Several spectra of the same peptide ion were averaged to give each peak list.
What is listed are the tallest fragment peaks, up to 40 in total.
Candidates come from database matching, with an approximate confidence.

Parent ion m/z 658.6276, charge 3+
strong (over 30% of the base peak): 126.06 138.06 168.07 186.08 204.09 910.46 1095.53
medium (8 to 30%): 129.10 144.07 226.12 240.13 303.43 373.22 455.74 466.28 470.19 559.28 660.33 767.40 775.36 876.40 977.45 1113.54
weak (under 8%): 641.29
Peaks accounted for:
ion	m/z
y3	373.22
y5	559.28
y6	660.33
y7	775.36
y8	876.40
y9	977.45
b2	240.13
b4	470.19
Top candidate: E[Glu->pyro-Glu]KDDPQNSTTTDTGETPR
Certainty: highly likely
PTMs: cyclisation to pyroglutamate on E1 | Chemical formula: C78H124N24O36 | Theoretical neutral mass: 1972.8610 Da | From protein: Colicin I receptor (cirA, P17315) | Protein's organism: Escherichia coli

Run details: Species of origin: Escherichia coli. Precursor fragmentation: HCD.